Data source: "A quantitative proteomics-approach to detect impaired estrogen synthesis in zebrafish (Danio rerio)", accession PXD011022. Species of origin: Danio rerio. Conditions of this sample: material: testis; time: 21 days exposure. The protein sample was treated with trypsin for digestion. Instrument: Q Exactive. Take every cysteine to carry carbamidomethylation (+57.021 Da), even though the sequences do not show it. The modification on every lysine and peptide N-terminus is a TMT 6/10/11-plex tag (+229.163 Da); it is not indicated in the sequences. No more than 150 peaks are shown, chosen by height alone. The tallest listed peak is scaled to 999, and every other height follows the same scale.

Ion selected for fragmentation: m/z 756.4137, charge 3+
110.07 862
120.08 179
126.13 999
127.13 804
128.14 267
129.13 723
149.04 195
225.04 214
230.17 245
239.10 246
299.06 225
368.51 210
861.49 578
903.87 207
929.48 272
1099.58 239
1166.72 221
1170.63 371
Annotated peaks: 861.49 = y6, 929.48 = b7, 1099.58 = b9 +VA, 1170.63 = b10 +A, 110.07 = imm H, 230.17 = tag ion, 126.13 = tag reporter, 127.13 = tag reporter, 128.14 = tag reporter, 129.13 = tag reporter
Leading candidate: ADEVGIDVAAHVAEDLGK
Reliability: 60%
Runners-up: another sequence or form, probability 40%
Measured neutral mass: 2266.219 Da